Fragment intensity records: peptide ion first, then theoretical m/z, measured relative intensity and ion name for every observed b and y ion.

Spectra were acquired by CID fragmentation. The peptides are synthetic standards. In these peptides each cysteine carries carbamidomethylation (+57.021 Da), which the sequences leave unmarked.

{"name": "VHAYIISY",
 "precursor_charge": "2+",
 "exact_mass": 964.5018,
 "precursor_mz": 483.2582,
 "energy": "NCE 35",
 "msms": [[182.081, 31, "y1"], [269.113, 72, "y2"], [382.197, 10, "y3"], [392.721, 8, "b7++"], [471.235, 2, "b4"], [495.281, 1, "y4"], [584.319, 17, "b5"], [697.403, 100, "b6"], [784.435, 55, "b7"]]}

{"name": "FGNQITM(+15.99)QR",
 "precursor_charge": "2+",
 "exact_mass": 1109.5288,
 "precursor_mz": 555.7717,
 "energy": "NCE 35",
 "msms": [[175.119, 6, "y1"], [205.097, 5, "b2"], [303.178, 27, "y2"], [319.140, 20, "b3"], [396.705, 8, "y6++"], [447.199, 40, "b4"], [450.213, 43, "y3"], [453.727, 39, "y7++"], [482.237, 15, "y8++"], [551.261, 64, "y4"], [560.283, 2, "b5"], [661.330, 11, "b6"], [664.345, 100, "y5"], [792.403, 39, "y6"], [808.366, 10, "b7"], [906.446, 6, "y7"], [936.424, 7, "b8"], [963.468, 6, "y8"]]}

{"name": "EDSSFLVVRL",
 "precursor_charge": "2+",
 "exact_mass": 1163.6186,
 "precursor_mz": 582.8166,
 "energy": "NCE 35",
 "msms": [[245.077, 6, "b2"], [288.203, 53, "y2"], [332.109, 3, "b3"], [387.271, 100, "y3"], [417.266, 6, "y7++"], [419.141, 4, "b4"], [460.782, 6, "y8++"], [486.340, 90, "y4"], [517.269, 97, "b9++"], [518.295, 35, "y9++"], [566.209, 14, "b5"], [599.424, 52, "y5"], [679.293, 13, "b6"], [746.492, 16, "y6"], [778.362, 21, "b7"], [833.524, 6, "y7"], [877.430, 15, "b8"], [920.556, 12, "y8"], [1033.531, 8, "b9"]]}

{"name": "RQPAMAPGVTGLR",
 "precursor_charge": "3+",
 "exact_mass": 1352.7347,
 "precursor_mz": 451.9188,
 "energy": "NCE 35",
 "msms": [[175.119, 2, "y1"], [227.132, 2, "b4++"], [273.174, 1, "y5++"], [288.203, 2, "y2"], [292.652, 4, "b5++"], [328.171, 34, "b6++"], [345.224, 14, "y3"], [350.211, 100, "y7++"], [376.697, 12, "b7++"], [382.220, 6, "b3"], [385.730, 10, "y8++"], [405.208, 6, "b8++"], [446.272, 43, "y4"], [505.266, 19, "b10++"], [533.777, 2, "b11++"], [535.295, 2, "y11++"], [545.341, 4, "y5"], [584.297, 13, "b5"], [590.319, 2, "b12++"], [602.362, 7, "y6"], [655.334, 52, "b6"], [699.415, 27, "y7"], [752.387, 2, "b7"], [770.452, 2, "y8"], [809.409, 1, "b8"]]}

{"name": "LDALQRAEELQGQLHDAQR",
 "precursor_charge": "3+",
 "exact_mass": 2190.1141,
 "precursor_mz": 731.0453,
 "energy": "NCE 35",
 "msms": [[229.118, 3, "b2"], [300.155, 10, "b3"], [313.654, 23, "y5++"], [370.196, 7, "y6++"], [374.215, 50, "y3"], [449.243, 3, "b8++"], [462.736, 23, "y8++"], [489.242, 50, "y4"], [513.764, 17, "b9++"], [526.765, 3, "y9++"], [541.298, 3, "b5"], [570.306, 10, "b10++"], [583.307, 30, "y10++"], [626.300, 100, "y5"], [634.336, 10, "b11++"], [647.829, 17, "y11++"], [662.846, 13, "b12++"], [697.399, 7, "b6"], [712.350, 7, "y12++"], [739.385, 40, "y6"], [747.868, 7, "y13++"], [768.436, 7, "b7"], [783.418, 10, "b14++"], [825.919, 7, "y14++"], [851.947, 33, "b15++"], [867.443, 13, "y7"], [889.948, 13, "y15++"], [897.479, 23, "b8"], [909.461, 53, "b16++"], [924.465, 83, "y8"], [944.979, 17, "b17++"], [946.490, 10, "y16++"], [982.009, 20, "y17++"], [1009.008, 30, "b18++"], [1026.521, 57, "b9"], [1039.522, 13, "y18++"], [1052.523, 17, "y9"], [1139.605, 30, "b10"], [1267.664, 17, "b11"], [1324.686, 7, "b12"], [1452.744, 7, "b13"], [1565.828, 10, "b14"]]}

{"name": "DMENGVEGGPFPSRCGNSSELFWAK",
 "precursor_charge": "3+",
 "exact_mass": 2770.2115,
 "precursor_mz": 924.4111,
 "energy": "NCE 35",
 "msms": [[376.117, 3, "b3"], [404.229, 3, "y3"], [440.732, 1, "y7++"], [490.160, 2, "b4"], [547.182, 2, "b5"], [551.298, 3, "y4"], [569.780, 1, "y10++"], [646.250, 8, "b6"], [649.795, 1, "y11++"], [664.382, 3, "y5"], [727.846, 4, "y12++"], [737.325, 3, "b14++"], [771.362, 5, "y13++"], [775.293, 8, "b7"], [793.424, 6, "y6"], [817.340, 3, "b15++"], [819.888, 85, "y14++"], [832.314, 5, "b8"], [845.851, 2, "b16++"], [880.456, 8, "y7"], [889.336, 9, "b9"], [893.422, 8, "y15++"], [902.872, 5, "b17++"], [941.949, 25, "y16++"], [946.389, 2, "b18++"], [967.488, 6, "y8"], [970.460, 21, "y17++"], [989.905, 3, "b19++"], [998.970, 73, "y18++"], [1054.426, 10, "b20++"], [1063.492, 100, "y19++"], [1081.531, 3, "y9"], [1110.968, 3, "b21++"], [1113.026, 14, "y20++"], [1133.457, 16, "b11"], [1138.553, 4, "y10"], [1141.537, 23, "y21++"], [1184.502, 5, "b22++"], [1198.558, 32, "y22++"], [1230.510, 1, "b12"], [1263.079, 14, "y23++"], [1277.542, 3, "b23++"], [1298.583, 3, "y11"], [1313.060, 3, "b24++"], [1317.542, 2, "b13"]]}

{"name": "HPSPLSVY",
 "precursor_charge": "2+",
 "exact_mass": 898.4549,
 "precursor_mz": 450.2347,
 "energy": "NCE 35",
 "msms": [[182.081, 82, "y1"], [281.150, 33, "y2"], [310.164, 8, "b6++"], [359.698, 13, "b7++"], [368.182, 3, "y3"], [619.320, 41, "b6"], [718.388, 100, "b7"], [762.403, 1, "y7"]]}